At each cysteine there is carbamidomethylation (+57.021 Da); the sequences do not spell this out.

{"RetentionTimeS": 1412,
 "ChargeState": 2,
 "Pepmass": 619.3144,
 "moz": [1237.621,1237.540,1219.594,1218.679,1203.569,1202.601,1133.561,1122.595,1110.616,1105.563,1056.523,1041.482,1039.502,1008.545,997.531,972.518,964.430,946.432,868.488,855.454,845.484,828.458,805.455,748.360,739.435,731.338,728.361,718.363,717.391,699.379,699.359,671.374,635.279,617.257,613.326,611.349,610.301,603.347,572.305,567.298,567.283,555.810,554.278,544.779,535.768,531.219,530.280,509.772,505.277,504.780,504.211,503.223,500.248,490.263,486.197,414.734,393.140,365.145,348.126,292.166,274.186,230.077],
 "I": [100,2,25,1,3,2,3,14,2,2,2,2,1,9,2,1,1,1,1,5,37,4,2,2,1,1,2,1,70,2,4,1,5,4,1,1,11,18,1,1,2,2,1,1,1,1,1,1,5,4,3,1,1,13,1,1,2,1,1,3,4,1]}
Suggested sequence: DNYKNLSEVR
Confidence: very strong
Molecular formula: C52H84N16O19
Bond coverage: 7 of 9
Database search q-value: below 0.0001
Neutral mass: 1236.614 Da
Order not fixed by the main ion series: S7-E8, V9-R10
Ion assignments:
precursor	1237.621
y6	717.391
y7	845.484
y5	603.347
y9	1122.595
y4	490.263
precursor-H2O 2+	610.301
y8	1008.545
b5	635.279
y2	274.186
y7-NH3	828.458
b5-H2O	617.257
y8 2+	504.780
b4-NH3	504.211
int(YK)	292.166
b6	748.360
y6-H2O	699.379
b3	393.140
y9-NH3	1105.563
y7-NH3 2+	414.734
b2	230.077
b6-NH3	731.338
b8-H2O	946.432
b8	964.430
b4-H2O	503.223
a3	365.145

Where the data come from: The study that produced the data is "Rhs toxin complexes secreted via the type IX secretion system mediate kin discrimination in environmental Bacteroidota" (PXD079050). Derived from Chryseobacterium nematophagum. Proteolysis was carried out with trypsin. For these measurements the instrument was timsTOF HT.